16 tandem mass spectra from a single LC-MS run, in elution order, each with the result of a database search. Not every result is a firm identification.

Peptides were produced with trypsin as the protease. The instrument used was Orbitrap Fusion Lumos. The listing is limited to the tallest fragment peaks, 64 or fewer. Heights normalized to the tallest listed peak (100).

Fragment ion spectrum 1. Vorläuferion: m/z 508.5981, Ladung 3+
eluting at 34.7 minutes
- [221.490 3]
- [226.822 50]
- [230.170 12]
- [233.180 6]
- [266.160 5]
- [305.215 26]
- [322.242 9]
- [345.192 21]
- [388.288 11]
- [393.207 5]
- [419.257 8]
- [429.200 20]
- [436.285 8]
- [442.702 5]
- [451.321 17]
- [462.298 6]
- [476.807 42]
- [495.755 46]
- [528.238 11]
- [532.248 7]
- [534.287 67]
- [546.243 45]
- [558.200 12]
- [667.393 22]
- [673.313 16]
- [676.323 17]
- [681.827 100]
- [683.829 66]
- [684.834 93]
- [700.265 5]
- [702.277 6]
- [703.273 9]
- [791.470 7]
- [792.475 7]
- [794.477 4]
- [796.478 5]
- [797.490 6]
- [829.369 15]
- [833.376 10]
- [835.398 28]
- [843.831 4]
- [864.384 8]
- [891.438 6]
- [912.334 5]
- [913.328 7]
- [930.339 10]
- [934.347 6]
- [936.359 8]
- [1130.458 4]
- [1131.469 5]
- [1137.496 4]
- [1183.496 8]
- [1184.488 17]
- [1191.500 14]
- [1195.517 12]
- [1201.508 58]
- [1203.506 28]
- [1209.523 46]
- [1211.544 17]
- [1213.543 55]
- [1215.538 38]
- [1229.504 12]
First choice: [TMTpro]-NDVSDSEK[TMTpro], carrying a sodium ion in place of a proton (+21.982 Da) at an undetermined site
Confidence in the match: strong
Interpreted peaks:
534.29,b2
495.76,y6²⁺
305.22,tag ion
345.19,y3²⁺
451.32,y1
419.26,b1
891.44,y5

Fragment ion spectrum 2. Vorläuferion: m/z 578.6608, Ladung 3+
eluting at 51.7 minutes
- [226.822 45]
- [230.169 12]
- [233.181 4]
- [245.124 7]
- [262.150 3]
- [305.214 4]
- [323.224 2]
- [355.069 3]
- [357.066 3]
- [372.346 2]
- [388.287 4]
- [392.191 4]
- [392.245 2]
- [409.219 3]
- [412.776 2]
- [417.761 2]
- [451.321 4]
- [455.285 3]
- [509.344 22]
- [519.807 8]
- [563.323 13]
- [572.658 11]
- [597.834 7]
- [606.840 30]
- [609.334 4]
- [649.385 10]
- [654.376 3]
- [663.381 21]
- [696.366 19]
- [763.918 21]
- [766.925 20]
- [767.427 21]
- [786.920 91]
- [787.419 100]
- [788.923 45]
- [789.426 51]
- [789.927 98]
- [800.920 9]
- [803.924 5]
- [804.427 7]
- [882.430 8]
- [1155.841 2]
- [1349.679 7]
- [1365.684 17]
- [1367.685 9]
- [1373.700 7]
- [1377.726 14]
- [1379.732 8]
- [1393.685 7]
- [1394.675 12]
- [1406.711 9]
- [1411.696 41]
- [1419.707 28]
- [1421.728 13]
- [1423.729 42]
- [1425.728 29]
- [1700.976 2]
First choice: [TMTpro]-S[Formyl]K[TMTpro]GESSLFSR
Confidence in the match: strong
Bonds covered: 7 of 9
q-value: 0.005
Interpreted peaks:
606.84,b6²⁺
663.38,b7²⁺
696.37,y6
563.32,b5²⁺
572.66,parent-H2O³⁺
519.81,b4²⁺
882.43,y8
597.83,b6-H2O²⁺
245.12,y2-NH3
305.21,tag ion
609.33,y5
392.19,y3-NH3
409.22,y3
654.38,b7-H2O²⁺
455.29,b3²⁺
262.15,y2
392.25,a1

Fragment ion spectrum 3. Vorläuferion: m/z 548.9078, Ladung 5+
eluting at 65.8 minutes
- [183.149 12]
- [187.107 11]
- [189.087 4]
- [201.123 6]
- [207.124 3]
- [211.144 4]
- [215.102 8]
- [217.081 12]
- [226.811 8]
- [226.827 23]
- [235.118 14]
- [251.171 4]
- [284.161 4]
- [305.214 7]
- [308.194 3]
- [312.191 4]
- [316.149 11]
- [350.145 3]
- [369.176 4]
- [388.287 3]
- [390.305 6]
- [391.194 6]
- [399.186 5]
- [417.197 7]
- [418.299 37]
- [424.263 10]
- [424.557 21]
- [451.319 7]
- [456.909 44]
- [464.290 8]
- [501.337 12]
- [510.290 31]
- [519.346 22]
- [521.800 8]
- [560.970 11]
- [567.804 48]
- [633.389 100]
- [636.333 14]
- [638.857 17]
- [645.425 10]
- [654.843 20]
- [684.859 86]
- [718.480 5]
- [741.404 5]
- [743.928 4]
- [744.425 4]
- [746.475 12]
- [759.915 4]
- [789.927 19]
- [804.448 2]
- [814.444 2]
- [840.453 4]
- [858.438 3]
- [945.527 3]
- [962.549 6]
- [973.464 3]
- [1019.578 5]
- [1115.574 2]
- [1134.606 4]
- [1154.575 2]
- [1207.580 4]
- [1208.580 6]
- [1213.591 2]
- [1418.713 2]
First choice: [TMTpro]-ITNITDVTPIPHN[Deamidated]GC[Carbamidomethyl]RPPK[TMTpro] at M+1
Confidence in the match: moderate
Interpreted peaks:
633.39,b3
418.30,b1
519.35,b2
501.34,b2-H2O
746.48,b4
316.15,internal TDV
645.43,y3
417.20,internal TDVT
451.32,y1
305.21,tag ion
390.31,a1
962.55,b6
718.48,a4
312.19,internal TPI
350.15,internal PHN[Deamidated]
945.53,b6-NH3

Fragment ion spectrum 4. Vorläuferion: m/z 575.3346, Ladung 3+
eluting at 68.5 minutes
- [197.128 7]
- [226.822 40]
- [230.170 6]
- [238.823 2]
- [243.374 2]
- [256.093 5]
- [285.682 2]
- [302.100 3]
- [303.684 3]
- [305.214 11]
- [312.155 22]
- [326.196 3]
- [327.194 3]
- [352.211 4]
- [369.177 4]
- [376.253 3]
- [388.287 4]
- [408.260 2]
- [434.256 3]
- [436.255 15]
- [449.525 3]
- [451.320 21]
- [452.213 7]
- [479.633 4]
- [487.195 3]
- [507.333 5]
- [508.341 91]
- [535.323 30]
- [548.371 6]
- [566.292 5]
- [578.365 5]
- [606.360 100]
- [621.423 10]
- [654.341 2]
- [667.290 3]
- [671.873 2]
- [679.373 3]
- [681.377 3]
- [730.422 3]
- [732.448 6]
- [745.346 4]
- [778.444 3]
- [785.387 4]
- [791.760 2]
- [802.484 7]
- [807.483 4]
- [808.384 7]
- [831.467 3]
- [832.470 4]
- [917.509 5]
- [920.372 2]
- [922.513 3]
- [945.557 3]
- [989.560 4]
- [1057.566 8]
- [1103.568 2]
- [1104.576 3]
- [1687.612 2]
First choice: [TMTpro]-MVAPVDGT[Formyl]IGK[TMTpro]
Confidence in the match: strong
Bonds covered: 8 of 10
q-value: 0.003
Interpreted peaks:
606.36,b3
508.34,y2
535.32,b2
312.16,internal PVD
451.32,y1
436.26,b1
305.21,tag ion
621.42,y3
802.48,b5
197.13,internal PV
732.45,y4-H2O
578.37,a3
507.33,a2
917.51,b6
807.48,y5
369.18,internal PVDG
922.51,y6
302.10,internal DGT[Formyl]
1104.58,b8 M+1
1103.57,b8
408.26,a1

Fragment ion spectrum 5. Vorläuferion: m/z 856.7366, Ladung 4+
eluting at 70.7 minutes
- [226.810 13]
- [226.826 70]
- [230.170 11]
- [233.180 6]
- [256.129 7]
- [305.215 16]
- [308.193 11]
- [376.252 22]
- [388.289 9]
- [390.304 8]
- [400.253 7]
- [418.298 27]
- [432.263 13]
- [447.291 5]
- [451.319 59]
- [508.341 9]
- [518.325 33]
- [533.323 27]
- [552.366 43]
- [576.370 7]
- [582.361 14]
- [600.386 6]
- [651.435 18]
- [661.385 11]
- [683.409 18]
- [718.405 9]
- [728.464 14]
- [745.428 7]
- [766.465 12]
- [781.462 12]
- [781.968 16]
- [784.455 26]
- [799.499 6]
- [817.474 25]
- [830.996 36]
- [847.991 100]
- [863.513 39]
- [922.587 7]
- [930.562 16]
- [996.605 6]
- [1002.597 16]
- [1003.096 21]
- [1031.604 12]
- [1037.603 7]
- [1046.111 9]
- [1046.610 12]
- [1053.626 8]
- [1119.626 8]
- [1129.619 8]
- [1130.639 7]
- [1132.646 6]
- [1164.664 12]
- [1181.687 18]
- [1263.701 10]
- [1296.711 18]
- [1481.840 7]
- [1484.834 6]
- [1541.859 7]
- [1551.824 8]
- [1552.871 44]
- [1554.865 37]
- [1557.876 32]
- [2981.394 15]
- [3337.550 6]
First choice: [TMTpro]-AAAPIAQSN[Deamidated]K[TMTpro]VPFVSPASTNPDVTK[TMTpro]
Confidence in the match: strong
Alternative assignments: [TMTpro]-AAAPIAQ[Deamidated]SNK[TMTpro]VPFVSPASTNPDVTK[TMTpro] (very weak)
Positional isomers that this scan does not fully resolve.
Bonds covered: 15 of 24
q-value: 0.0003
Interpreted peaks for the first candidate:
451.32,y1
552.37,y2
863.51,y5
831.00,b11²⁺
518.33,b3
376.25,b1
1003.10,b14²⁺ M+1
651.44,y3
305.22,tag ion
1002.60,b14²⁺
781.97,b10²⁺ M+1
728.46,b5
432.26,y5²⁺
1046.61,b15²⁺ M+1
1164.66,b18-H2O²⁺
781.46,b10²⁺
766.47,y4
1046.11,b15²⁺
1129.62,b9
1037.60,b15-NH3²⁺
256.13,internal SPA
799.50,b6
447.29,b2

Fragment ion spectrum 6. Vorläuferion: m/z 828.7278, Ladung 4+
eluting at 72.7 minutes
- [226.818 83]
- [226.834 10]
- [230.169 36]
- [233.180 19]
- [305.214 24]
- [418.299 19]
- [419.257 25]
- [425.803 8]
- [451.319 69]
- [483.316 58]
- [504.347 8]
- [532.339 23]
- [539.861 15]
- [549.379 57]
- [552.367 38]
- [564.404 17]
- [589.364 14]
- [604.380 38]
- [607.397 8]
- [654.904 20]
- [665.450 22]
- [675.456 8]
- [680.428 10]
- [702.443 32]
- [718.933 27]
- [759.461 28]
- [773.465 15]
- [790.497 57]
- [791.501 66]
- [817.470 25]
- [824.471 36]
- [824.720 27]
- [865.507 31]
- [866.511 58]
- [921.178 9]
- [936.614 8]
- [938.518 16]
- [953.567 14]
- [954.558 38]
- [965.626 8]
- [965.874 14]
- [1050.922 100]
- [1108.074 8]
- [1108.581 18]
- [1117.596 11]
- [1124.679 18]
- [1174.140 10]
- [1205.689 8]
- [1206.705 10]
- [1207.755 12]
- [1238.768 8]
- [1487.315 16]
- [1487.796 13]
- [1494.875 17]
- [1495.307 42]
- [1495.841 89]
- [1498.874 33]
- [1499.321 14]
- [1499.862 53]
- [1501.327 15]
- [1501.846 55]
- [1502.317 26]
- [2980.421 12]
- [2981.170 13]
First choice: [TMTpro]-LK[TMTpro]DLETQS[Formyl]QDGTFDK[TMTpro]LTK[TMTpro]
Confidence in the match: moderate
Alternative assignments: [TMTpro]-LK[TMTpro]DLETQSQDGT[Formyl]FDK[TMTpro]LTK[TMTpro] (very weak)
Positional isomers that this scan does not fully resolve.
Interpreted peaks for the first candidate:
451.32,y1
483.32,b3²⁺
549.38,y4²⁺
604.38,b5²⁺
552.37,y2
824.47,parent-NH3⁴⁺
759.46,y8²⁺
718.93,b7²⁺
824.72,parent-NH3⁴⁺ M+1
305.21,tag ion
665.45,y3
654.90,b6²⁺
418.30,b1
1108.58,y14-H2O²⁺
938.52,y11²⁺
539.86,b4²⁺
1207.76,b5
1117.60,y14²⁺
680.43,y6²⁺
1174.14,y15²⁺
1108.07,b14²⁺
425.80,b2²⁺
965.63,b3

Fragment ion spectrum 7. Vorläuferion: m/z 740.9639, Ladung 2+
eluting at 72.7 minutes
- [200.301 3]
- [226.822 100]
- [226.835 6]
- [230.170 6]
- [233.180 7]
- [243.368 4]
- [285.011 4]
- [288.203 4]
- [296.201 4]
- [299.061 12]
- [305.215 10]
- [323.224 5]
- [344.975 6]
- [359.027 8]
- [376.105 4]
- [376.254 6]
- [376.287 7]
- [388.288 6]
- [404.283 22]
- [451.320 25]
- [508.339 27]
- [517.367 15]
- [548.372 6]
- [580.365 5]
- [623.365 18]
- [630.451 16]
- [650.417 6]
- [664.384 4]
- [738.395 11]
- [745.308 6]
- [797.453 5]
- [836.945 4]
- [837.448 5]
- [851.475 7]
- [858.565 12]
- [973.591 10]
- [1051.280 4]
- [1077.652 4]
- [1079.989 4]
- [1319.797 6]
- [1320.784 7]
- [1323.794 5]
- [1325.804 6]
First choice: [TMTpro]-VLLIDN[Deamidated]GK[TMTpro]
Confidence in the match: very strong
Bonds covered: 7 of 7
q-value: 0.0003
Interpreted peaks:
508.34,y2
451.32,y1
404.28,b1
623.37,y3
630.45,b3
517.37,b2
858.57,b5
738.40,y4
305.22,tag ion
973.59,b6
376.29,a1
851.48,y5
1077.65,y7

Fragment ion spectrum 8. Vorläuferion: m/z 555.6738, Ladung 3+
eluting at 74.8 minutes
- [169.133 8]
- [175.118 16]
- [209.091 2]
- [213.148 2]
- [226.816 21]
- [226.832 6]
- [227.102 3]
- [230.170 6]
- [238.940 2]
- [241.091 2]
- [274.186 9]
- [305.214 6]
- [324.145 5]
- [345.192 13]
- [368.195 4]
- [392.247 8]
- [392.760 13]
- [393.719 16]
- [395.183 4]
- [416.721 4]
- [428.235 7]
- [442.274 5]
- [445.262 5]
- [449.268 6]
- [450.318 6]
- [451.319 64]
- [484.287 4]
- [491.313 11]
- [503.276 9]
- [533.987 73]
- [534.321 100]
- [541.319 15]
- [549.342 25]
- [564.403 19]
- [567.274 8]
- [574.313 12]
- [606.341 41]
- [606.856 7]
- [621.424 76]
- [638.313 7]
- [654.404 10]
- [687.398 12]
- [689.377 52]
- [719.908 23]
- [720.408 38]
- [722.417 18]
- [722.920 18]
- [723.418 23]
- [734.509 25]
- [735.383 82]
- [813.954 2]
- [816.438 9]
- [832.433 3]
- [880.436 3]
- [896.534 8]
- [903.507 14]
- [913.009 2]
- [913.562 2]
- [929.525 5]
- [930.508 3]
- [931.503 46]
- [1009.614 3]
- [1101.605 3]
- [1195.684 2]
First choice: [TMTpro]-SVDT[Formyl]PVIGLK[TMTpro]
Confidence in the match: strong
Bonds covered: 9 of 9
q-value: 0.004
Interpreted peaks:
735.38,b4
621.42,y3
451.32,y1
931.50,b6
606.34,b3
734.51,y4
564.40,y2
903.51,a6
491.31,b2
392.25,b1
305.21,tag ion
1101.61,b8
832.43,b5

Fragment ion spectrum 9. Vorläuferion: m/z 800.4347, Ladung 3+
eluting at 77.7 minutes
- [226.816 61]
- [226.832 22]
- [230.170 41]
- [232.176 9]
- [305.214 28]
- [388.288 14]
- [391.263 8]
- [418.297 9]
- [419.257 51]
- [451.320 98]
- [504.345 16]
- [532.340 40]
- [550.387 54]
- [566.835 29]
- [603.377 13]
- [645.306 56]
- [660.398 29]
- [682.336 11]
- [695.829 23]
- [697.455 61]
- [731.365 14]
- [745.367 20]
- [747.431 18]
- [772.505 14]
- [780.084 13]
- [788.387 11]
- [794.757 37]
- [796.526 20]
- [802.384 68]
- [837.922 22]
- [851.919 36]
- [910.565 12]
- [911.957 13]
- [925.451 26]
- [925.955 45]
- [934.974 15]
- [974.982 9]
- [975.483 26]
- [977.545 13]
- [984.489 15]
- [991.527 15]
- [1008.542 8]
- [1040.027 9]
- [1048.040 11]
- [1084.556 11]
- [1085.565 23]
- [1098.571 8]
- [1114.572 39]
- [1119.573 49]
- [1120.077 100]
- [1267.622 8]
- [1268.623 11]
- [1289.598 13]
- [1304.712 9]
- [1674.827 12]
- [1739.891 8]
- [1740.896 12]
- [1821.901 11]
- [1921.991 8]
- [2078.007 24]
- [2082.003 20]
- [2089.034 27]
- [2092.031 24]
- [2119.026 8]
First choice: [TMTpro]-NIQSFNSGDTVNVFVK[TMTpro] and a sodium ion in place of a proton (+21.982 Da), position not fixed by the fragments
Confidence in the match: strong
Interpreted peaks:
451.32,y1
697.46,y3
550.39,y2
419.26,b1
925.96,y14-NH3²⁺
532.34,b2
794.76,parent-NH3³⁺
660.40,b3
305.21,tag ion
796.53,y4
747.43,b4
504.35,a2
1289.60,b9
910.57,y5
1740.90,y13 M+1
1304.71,y9
1008.54,b6
391.26,a1
1739.89,y13

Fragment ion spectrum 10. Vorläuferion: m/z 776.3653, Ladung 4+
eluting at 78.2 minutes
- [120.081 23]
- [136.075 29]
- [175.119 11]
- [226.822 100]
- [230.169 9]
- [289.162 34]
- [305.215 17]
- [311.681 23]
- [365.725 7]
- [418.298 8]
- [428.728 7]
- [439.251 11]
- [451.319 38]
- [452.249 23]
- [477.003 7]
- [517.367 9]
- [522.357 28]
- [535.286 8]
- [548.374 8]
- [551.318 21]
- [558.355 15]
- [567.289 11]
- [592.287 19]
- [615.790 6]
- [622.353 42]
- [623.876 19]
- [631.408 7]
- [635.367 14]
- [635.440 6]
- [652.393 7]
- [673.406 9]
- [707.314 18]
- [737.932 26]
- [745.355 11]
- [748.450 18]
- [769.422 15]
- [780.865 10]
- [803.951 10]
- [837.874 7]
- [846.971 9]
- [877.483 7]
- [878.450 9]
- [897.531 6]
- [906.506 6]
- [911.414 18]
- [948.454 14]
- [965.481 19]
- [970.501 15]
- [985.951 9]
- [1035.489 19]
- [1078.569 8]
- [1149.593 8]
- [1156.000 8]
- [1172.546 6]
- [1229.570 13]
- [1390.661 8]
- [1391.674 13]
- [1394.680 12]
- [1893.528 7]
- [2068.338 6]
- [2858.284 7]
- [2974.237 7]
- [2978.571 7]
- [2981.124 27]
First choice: [TMTpro]-M[Oxidation]VAFSNYFFDTTQGHSQIN[Deamidated]GC[Carbamidomethyl]TVR at M+1
Confidence in the match: moderate
Interpreted peaks:
622.35,b3
136.08,imm Y
120.08,imm F
452.25,b1
551.32,b2
1035.49,y9
592.29,y5
707.31,y6
911.41,y16²⁺
305.22,tag ion
970.50,b6
769.42,b4
558.36,b3-CH4SO
948.45,y8
1229.57,y11
175.12,y1
837.87,y15²⁺
906.51,b6-CH4SO
1172.55,y10

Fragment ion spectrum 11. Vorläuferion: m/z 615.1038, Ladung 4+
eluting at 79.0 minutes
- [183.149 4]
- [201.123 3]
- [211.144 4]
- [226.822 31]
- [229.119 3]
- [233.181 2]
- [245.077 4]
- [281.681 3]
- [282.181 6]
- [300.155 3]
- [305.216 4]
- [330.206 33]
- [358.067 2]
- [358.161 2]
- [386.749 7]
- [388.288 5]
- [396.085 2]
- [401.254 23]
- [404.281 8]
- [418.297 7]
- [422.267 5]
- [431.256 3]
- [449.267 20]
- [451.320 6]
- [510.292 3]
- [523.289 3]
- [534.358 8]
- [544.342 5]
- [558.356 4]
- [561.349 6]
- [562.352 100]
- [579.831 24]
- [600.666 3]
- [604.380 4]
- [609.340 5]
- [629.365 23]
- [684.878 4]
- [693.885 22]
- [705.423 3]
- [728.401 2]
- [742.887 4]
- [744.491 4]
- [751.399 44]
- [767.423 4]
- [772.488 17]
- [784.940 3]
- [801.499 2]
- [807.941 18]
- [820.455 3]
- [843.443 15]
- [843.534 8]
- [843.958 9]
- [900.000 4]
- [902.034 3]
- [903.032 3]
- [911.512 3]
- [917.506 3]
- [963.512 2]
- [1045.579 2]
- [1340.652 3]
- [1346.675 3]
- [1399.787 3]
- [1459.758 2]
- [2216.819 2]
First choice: [TMTpro]-GSLPIALDEVIT[Formyl]DGHK[TMTpro]R
Confidence in the match: strong
Bonds covered: 11 of 16
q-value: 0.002
Interpreted peaks:
562.35,b3
751.40,y10²⁺
579.83,y7²⁺
629.37,y8²⁺
401.25,y4²⁺
693.89,y9²⁺
449.27,b2
807.94,y11²⁺
772.49,b5
534.36,a3
282.18,internal PIA
544.34,b3-H2O
183.15,internal LP-CO
684.88,y9-H2O²⁺
245.08,internal DE
211.14,internal LP
742.89,y10-NH3²⁺
900.00,y13²⁺
744.49,a5
305.22,tag ion
510.29,internal PIALD
201.12,internal SL
523.29,y6²⁺
431.26,b2-H2O
229.12,internal LD
300.16,internal ALD
801.50,y4
358.16,internal LDE
1045.58,y6

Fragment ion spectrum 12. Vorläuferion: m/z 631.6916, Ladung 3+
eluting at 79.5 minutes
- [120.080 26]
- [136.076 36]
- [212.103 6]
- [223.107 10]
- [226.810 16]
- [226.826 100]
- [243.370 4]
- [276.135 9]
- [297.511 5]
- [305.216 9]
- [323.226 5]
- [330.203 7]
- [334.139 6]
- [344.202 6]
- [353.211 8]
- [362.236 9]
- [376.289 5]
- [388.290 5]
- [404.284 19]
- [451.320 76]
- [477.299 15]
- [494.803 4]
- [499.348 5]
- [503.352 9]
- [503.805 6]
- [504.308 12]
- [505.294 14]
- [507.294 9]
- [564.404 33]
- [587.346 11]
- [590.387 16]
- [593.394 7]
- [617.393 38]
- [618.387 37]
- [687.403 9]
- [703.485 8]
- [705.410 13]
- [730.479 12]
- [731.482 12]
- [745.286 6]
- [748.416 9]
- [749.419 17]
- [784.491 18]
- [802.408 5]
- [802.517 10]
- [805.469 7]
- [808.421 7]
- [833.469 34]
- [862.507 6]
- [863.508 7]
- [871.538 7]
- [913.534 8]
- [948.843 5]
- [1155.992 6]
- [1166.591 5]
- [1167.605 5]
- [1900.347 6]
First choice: [TMTpro]-TAIS[Formyl]QFEGYIK[TMTpro]
Confidence in the match: weak
Alternative assignments: [TMTpro]-T[Formyl]AISQFEGYIK[TMTpro] (very weak)
Positional isomers that this scan does not fully resolve.
Interpreted peaks for the first candidate:
451.32,y1
136.08,imm Y
833.47,b5
564.40,y2
120.08,imm F
784.49,y4
590.39,b3
477.30,b2
705.41,b4
305.22,tag ion
687.40,b4-H2O
913.53,y5
805.47,a5
334.14,internal FEG
1167.61,b8 M+1
1166.59,b8

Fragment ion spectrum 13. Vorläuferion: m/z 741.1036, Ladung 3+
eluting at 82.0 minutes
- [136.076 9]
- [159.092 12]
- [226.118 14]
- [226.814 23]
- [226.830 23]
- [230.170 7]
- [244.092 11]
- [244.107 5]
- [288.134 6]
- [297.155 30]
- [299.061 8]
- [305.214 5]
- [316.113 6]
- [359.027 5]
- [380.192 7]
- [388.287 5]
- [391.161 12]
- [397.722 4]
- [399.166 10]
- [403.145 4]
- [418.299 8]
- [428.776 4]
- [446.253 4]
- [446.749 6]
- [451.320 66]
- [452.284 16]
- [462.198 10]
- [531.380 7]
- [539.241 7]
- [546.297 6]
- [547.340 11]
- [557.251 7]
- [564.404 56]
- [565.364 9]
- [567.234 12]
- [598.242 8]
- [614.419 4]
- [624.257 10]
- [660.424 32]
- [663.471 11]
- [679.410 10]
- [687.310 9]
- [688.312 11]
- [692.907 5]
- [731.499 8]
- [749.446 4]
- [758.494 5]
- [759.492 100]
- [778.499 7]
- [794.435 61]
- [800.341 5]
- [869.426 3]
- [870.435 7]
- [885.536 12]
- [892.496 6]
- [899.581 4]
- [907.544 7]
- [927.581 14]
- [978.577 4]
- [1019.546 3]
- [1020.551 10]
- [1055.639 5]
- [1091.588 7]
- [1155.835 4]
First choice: [TMTpro]-LT[Formyl]IVPAQTSAEDVLK[TMTpro]
Confidence in the match: strong
Bonds covered: 12 of 14
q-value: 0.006
Interpreted peaks:
759.49,b4
451.32,y1
564.40,y2
660.42,b3
297.16,internal PAQ
927.58,b6
663.47,y3
547.34,b2
731.50,a4
418.30,b1
907.54,y5
778.50,y4
316.11,internal AED
1055.64,b7
305.21,tag ion
403.15,internal SAED
899.58,a6
978.58,y6

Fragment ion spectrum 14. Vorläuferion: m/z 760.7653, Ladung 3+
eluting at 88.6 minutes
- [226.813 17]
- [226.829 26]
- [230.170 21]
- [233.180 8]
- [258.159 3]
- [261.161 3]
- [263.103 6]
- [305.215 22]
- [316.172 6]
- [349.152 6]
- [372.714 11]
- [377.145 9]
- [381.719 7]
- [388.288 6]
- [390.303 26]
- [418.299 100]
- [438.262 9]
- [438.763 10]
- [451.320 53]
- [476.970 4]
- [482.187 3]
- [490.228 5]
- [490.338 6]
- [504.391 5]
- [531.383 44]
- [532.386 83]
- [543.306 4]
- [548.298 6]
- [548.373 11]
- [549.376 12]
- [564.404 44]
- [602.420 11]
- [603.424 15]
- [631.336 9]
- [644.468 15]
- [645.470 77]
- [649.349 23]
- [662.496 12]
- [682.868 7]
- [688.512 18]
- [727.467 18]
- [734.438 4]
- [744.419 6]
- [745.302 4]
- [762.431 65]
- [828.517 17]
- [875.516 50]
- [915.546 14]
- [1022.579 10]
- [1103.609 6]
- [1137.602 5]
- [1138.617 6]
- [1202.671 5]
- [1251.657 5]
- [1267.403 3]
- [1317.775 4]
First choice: [TMTpro]-NETLIFDNLSTYIK[TMTpro] at M+1
Confidence in the match: very strong
Bonds covered: 12 of 13
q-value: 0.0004
Interpreted peaks:
762.43,b4
451.32,y1
875.52,b5
564.40,y2
649.35,b3
305.22,tag ion
727.47,y3
828.52,y4
915.55,y5
1022.58,b6
377.15,internal FDN
631.34,b3-H2O
744.42,b4-H2O
548.30,b2
490.23,internal IFDN
1251.66,b8
1137.60,b7
734.44,a4

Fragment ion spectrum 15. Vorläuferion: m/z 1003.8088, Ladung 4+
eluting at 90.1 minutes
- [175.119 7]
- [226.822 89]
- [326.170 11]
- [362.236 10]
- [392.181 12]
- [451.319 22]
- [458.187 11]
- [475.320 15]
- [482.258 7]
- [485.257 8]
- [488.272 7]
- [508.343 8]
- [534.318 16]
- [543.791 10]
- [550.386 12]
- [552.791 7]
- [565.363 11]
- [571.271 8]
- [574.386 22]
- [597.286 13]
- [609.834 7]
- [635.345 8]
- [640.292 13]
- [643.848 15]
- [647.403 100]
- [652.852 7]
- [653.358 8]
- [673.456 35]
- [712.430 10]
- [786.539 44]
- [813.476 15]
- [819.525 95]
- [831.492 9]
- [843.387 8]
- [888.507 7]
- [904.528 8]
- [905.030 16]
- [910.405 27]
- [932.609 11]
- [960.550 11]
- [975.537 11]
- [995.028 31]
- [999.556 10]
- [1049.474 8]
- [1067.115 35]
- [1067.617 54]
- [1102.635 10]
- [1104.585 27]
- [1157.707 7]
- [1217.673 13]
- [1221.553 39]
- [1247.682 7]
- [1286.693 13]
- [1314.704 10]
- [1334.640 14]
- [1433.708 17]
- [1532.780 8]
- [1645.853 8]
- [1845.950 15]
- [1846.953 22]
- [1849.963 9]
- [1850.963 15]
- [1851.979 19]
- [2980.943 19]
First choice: [TMTpro]-TQLPSGSELSLYDIAPVT[Formyl]PGVAVDLSHIPTAVK[TMTpro]
Confidence in the match: very weak
Interpreted peaks:
647.40,b3
819.53,y5
1067.62,y18²⁺ M+1
1067.12,y18²⁺
1104.59,b8
451.32,y1
534.32,b2
905.03,y15²⁺ M+1
813.48,b5-H2O
1286.69,b10-H2O
1217.67,b9
392.18,internal LYD
550.39,y2
326.17,internal PVT[Formyl]
932.61,y6
975.54,b7
458.19,internal PSGSE
960.55,y16-NH3²⁺
1102.64,y19²⁺
999.56,parent-NH3⁴⁺
831.49,b5
571.27,internal PSGSEL
1645.85,b29²⁺
904.53,y15²⁺
888.51,b6

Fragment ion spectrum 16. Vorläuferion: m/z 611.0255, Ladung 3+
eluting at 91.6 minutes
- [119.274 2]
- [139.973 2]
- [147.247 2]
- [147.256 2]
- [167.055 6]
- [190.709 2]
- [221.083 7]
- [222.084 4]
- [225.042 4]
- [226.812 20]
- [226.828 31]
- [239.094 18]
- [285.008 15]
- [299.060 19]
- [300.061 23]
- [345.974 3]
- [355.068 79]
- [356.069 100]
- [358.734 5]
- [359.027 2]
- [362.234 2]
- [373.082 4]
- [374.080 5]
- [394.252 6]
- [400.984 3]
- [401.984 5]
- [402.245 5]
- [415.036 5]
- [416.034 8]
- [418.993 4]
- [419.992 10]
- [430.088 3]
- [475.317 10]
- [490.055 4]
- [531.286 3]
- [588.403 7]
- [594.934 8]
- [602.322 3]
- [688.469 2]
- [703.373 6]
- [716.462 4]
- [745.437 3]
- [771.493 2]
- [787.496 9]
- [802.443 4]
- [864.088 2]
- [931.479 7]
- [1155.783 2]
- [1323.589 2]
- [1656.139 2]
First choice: [TMTpro]-GIIQAIEVTAEGIGR
Confidence in the match: strong
Bonds covered: 11 of 14
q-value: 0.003
Interpreted peaks:
475.32,b2
787.50,b5
588.40,b3
931.48,y9
703.37,y7
402.25,y4
802.44,y8
716.46,b4
602.32,y6
531.29,y5
688.47,a4
362.23,b1